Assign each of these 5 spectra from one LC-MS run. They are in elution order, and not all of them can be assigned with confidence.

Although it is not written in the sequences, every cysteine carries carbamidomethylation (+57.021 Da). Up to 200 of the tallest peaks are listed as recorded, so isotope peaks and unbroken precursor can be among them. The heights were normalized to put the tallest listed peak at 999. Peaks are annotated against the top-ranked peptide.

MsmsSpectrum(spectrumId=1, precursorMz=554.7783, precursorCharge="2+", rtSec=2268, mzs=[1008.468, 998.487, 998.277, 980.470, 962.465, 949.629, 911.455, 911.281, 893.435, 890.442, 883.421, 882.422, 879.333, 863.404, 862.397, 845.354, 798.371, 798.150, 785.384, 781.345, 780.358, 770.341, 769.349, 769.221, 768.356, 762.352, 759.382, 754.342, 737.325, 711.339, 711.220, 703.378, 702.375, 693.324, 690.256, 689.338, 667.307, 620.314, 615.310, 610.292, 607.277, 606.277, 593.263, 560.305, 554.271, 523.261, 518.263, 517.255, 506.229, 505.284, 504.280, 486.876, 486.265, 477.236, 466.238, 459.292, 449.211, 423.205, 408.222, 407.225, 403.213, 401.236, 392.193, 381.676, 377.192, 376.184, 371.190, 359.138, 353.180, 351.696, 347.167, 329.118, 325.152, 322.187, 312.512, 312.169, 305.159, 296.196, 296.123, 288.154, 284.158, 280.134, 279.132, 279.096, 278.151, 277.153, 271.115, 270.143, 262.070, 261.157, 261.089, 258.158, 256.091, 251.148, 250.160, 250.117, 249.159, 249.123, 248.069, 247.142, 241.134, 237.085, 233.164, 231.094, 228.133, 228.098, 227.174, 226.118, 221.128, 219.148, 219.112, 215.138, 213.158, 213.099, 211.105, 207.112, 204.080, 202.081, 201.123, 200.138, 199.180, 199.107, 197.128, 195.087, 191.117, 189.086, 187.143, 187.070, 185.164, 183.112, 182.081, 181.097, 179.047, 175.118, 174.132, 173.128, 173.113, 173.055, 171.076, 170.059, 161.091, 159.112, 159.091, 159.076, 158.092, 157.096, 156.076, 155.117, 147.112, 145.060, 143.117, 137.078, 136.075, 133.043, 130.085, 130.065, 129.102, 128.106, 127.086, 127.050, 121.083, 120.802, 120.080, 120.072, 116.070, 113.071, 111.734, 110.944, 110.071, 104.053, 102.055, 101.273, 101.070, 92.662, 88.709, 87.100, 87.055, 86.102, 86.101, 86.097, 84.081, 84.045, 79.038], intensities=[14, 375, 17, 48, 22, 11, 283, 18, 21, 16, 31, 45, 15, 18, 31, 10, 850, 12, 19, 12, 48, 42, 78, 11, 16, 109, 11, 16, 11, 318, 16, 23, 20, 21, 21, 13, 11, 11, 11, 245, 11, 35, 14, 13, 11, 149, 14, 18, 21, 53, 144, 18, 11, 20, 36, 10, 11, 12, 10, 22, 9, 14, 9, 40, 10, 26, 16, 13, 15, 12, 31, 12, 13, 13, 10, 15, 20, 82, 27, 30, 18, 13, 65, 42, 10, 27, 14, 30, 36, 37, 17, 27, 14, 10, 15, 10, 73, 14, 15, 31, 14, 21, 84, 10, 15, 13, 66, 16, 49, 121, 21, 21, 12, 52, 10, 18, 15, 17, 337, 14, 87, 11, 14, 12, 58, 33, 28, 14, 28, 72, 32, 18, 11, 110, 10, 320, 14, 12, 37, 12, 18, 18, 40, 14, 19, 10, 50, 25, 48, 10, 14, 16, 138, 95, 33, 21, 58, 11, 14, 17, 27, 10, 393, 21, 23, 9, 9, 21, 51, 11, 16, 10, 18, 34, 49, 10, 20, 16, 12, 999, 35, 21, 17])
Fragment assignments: none made
Candidate sequences: no confident match

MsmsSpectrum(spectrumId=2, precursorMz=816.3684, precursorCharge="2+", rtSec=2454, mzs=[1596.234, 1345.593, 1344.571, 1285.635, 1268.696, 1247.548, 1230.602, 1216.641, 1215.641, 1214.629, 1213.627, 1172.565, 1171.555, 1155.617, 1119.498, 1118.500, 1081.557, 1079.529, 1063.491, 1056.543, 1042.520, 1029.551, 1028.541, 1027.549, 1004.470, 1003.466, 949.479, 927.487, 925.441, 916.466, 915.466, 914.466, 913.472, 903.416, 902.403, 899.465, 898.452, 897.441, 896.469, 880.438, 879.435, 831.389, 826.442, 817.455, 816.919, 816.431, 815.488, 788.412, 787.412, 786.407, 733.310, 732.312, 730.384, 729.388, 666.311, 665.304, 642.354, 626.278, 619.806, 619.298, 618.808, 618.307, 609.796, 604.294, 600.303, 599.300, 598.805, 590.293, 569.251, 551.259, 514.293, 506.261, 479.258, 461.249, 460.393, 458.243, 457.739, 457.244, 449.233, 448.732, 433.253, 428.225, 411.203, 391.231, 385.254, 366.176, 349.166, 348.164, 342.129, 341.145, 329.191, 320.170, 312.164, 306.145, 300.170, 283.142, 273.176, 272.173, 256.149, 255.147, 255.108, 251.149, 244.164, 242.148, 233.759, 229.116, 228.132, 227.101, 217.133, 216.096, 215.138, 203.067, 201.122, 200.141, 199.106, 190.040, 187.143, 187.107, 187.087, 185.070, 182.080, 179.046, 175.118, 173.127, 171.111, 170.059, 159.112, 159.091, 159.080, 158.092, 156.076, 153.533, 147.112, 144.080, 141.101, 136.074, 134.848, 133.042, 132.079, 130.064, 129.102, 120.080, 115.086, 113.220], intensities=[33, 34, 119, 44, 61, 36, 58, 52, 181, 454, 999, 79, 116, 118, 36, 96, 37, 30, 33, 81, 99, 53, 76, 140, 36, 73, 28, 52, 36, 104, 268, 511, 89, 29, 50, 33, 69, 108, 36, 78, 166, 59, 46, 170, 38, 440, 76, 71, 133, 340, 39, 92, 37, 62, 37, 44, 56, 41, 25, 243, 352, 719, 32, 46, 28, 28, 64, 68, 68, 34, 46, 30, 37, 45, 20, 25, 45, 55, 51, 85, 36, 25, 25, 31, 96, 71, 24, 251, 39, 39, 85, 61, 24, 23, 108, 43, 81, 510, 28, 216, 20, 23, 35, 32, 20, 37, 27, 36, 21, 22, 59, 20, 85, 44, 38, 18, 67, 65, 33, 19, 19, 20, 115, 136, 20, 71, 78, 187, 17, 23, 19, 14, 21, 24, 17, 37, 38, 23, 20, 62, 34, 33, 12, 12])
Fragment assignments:
* 133.042 = immonium C(cam)
* 136.074 = immonium Y
* 158.092 = y1-NH3
* 159.112 = a2
* 175.118 = y1
* 187.107 = b2
* 569.251 = y4
* 732.312 = y5
* 733.310 = y5 isotope
* 831.389 = y6
* 902.403 = y7
* 1003.466 = y8
* 1004.470 = y8 isotope
* 1063.491 = b10
* 1118.500 = y9
* 1119.498 = y9 isotope
* 1247.548 = y10
* 1344.571 = y11
Candidate sequences:
1) SVTPEDTAVYYCAR 90%
PTMs: only the fixed ones | Precursor error: -4.6 ppm | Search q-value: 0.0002 | Cleavage: one end was not made by the enzyme

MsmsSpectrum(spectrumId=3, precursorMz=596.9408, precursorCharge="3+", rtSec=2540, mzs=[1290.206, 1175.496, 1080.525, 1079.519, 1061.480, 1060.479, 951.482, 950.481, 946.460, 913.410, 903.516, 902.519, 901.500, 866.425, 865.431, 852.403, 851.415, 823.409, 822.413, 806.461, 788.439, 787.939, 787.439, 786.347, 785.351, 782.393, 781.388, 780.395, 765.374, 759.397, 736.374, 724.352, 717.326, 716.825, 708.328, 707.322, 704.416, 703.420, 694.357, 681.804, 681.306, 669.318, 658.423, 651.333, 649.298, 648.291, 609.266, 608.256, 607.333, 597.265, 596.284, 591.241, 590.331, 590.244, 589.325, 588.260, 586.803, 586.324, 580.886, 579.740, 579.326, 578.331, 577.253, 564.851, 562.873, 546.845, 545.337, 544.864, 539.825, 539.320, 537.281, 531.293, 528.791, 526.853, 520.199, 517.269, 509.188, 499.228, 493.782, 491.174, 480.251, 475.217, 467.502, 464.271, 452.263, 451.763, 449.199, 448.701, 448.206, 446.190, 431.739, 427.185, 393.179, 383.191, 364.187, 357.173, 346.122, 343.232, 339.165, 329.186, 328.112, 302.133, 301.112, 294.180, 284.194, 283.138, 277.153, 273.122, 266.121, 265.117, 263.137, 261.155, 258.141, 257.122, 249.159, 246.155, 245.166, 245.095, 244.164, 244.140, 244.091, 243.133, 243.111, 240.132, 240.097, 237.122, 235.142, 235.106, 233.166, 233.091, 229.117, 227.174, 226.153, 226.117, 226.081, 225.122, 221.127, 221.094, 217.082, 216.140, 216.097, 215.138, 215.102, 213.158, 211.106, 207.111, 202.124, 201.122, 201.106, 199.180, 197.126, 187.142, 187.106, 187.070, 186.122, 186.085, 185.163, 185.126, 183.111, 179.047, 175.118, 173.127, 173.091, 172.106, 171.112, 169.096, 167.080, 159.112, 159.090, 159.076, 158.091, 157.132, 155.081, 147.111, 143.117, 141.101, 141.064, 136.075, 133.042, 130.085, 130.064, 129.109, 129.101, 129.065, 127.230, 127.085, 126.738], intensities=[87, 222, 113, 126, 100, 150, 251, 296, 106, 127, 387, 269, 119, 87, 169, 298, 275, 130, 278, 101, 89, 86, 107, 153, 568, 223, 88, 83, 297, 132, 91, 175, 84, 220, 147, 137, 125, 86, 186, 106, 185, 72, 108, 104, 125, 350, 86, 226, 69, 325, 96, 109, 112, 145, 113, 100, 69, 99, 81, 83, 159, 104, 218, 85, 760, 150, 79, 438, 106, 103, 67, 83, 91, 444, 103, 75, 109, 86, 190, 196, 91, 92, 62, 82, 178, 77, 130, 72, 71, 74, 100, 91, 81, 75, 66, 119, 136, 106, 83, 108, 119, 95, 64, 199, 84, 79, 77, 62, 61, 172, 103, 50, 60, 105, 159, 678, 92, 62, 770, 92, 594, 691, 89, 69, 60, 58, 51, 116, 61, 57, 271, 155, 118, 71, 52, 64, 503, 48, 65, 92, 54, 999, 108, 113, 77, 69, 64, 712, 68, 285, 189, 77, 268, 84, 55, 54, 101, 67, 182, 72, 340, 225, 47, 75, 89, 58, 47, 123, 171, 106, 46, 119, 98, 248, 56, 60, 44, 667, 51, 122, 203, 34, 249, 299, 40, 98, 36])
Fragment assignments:
* 129.065 = b2
* 158.091 = y1-NH3
* 175.118 = y1
* 216.097 = a3
* 226.081 = b3-H2O
* 244.091 = b3
* 245.095 = b3 isotope
* 246.155 = y2
* 339.165 = b4-H2O
* 357.173 = b4
* 393.179 = y7^2
* 448.206 = y8-H2O^2
* 448.701 = y8-NH3^2
* 577.253 = y5
* 579.740 = y10-NH3^2
* 588.260 = y10^2
* 648.291 = y6
* 649.298 = y6 isotope
* 681.306 = y12^2
* 681.804 = y12^2 isotope
* 716.825 = y13^2
* 717.326 = y13^2 isotope
* 785.351 = y7
* 786.347 = y7 isotope
* 913.410 = y8
* 1060.479 = y9
* 1061.480 = y9 isotope
* 1175.496 = y10
Candidate sequences:
1) GADLASVDFQHASEDAR 99%
PTMs: none | Precursor error: -3.8 ppm | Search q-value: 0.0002 | Cleavage: one end was not made by the enzyme

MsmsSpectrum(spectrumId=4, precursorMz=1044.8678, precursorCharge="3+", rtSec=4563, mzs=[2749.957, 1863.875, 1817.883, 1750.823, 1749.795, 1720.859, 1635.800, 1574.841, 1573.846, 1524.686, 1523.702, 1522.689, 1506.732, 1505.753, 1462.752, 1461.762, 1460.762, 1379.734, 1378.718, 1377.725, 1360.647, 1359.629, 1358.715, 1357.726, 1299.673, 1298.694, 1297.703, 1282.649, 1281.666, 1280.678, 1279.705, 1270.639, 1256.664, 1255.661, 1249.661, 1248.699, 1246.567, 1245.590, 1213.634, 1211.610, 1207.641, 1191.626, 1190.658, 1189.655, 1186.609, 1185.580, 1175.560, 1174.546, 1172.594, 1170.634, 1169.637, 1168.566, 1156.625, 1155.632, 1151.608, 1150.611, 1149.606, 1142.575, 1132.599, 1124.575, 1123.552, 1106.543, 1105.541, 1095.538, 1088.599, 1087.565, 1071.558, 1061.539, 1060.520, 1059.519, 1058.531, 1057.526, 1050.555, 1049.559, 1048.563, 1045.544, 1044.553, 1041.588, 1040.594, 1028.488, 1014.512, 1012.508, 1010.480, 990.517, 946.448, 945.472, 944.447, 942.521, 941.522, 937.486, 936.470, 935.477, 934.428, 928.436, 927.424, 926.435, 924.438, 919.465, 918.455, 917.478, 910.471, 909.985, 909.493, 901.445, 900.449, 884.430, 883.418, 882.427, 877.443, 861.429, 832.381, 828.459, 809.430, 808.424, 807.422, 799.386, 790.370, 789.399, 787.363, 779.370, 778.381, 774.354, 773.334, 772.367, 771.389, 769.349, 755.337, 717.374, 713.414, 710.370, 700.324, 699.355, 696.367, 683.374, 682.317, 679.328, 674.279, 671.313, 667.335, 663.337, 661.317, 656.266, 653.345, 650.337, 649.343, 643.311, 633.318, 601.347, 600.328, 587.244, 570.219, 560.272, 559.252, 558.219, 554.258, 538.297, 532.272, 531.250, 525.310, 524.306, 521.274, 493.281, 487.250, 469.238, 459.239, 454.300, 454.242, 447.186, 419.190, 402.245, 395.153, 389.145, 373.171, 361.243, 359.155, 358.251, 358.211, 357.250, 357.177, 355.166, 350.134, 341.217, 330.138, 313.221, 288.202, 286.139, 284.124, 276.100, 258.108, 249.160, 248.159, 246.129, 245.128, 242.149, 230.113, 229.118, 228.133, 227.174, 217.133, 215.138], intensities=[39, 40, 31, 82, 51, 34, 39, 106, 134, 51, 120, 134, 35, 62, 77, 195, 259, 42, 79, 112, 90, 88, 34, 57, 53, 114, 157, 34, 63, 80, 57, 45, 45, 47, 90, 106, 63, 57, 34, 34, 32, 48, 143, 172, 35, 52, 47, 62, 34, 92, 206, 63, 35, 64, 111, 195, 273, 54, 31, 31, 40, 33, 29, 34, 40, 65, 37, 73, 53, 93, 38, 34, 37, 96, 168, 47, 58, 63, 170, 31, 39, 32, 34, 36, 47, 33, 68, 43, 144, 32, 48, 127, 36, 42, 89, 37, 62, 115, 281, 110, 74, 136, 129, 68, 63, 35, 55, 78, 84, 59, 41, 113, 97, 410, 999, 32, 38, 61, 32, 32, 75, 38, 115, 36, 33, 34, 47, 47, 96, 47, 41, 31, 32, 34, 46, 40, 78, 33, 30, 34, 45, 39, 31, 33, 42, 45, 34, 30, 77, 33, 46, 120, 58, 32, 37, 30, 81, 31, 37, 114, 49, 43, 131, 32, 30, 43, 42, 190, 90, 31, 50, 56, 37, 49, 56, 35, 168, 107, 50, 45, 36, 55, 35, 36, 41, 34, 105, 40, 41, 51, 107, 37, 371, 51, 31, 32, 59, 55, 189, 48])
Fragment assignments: none made
Candidate sequences: unidentified

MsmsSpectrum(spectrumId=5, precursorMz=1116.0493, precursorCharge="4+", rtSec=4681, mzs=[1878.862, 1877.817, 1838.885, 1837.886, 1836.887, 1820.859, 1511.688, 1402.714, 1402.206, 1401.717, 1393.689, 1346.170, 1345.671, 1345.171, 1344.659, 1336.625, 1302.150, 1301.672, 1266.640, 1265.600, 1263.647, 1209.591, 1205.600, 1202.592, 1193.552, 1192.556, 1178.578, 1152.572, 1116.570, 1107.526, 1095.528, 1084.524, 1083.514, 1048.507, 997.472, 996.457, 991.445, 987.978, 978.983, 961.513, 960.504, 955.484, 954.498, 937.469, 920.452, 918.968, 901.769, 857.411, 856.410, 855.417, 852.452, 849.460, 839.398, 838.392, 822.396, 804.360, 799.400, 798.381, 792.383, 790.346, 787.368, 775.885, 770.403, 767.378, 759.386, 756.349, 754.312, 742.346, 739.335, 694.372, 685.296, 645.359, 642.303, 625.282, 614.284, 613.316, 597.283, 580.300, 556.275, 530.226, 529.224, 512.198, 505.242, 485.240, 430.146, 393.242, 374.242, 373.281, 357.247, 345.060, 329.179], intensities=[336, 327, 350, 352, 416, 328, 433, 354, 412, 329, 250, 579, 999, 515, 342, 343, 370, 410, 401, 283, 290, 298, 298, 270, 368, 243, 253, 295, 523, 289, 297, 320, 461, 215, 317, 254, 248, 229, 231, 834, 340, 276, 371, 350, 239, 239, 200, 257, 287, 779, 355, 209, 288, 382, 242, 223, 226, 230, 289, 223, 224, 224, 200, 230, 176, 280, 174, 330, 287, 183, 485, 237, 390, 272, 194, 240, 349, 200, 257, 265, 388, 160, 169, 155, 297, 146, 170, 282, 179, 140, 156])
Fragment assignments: none made
Candidate sequences: no confident match

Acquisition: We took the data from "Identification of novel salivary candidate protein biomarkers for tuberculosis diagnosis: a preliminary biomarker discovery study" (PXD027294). Origin (species): Homo sapiens. Saliva from people presenting with symptoms suggestive of tuberculosis was profiled by label-free shotgun proteomics to find candidate diagnostic protein biomarkers. Eleven confirmed TB cases were age-matched with eleven patients with other respiratory diseases, and pooled TB and non-TB samples were also run. Salivary proteins methanol/chloroform precipitated, FASP trypsin digestion, C18 desalting; nanoLC C18 (60 min 6-40% acetonitrile gradient) on Q Exactive Orbitrap, top-10 data-dependent acquisition, positive mode. The sample: material: saliva. The proteins had been digested by trypsin. Mass spectrometer Q Exactive, fragmentation HCD.